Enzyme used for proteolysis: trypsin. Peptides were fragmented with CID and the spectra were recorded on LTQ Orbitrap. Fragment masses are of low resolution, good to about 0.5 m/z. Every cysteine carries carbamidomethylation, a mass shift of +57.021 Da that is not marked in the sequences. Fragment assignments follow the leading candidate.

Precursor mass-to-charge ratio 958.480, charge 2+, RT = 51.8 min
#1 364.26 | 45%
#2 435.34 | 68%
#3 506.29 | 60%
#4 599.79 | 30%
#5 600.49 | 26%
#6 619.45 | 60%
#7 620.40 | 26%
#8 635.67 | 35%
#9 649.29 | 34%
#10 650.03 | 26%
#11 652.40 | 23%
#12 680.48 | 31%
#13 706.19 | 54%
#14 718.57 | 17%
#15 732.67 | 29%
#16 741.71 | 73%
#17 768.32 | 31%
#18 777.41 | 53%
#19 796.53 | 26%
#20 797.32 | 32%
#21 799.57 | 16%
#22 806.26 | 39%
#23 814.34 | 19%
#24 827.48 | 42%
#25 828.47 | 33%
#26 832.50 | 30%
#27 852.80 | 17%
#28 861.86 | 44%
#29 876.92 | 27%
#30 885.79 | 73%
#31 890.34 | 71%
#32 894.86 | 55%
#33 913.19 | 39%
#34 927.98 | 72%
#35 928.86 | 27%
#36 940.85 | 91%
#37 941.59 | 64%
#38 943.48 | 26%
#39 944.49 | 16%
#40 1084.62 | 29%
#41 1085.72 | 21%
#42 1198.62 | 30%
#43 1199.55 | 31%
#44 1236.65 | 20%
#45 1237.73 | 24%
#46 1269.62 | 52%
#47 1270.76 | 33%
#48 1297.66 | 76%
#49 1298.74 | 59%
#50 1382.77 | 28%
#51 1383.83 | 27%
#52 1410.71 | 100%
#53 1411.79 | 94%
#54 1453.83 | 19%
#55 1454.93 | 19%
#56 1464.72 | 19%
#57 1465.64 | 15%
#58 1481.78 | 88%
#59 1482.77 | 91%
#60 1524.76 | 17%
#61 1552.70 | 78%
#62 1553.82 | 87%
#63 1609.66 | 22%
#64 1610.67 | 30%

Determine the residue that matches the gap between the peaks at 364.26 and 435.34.
The peaks are 71.08 apart, matching alanine (A) with residue mass 71.04.

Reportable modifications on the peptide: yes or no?
The answer is no.

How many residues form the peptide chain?
Peptide length = 17 residues.

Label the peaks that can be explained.
364.26  y3
435.34  y4
506.29  y5
599.79  b10(2+)
619.45  y6
620.40  y6 isotope
652.40  a6
680.48  b6
718.57  y7
799.57  a7
827.48  b7
832.50  y8
943.48  y9-NH3
944.49  y9-NH3 isotope
1084.62  b9
1085.72  b9 isotope
1198.62  b10
1236.65  y11
1297.66  b11
1298.74  b11 isotope
1382.77  a12
1410.71  b12
1411.79  b12 isotope
1453.83  a13
1464.72  y13
1465.64  y13 isotope
1481.78  b13
1482.77  b13 isotope
1552.70  b14
1553.82  b14 isotope

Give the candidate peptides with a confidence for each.
HGTREVFEQNVLAAGCK 0.99

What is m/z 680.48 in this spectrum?
The ion observed at m/z 680.48 is b6. It represents the first 6 residues (HGTREV), charge 1+.

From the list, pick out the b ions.
b6, b7, b9, b10, b11, b12, b13 and b14.

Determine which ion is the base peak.
m/z 1410.71 is due to b12, that is, the first 12 residues (HGTREVFEQNVL), charge 1+.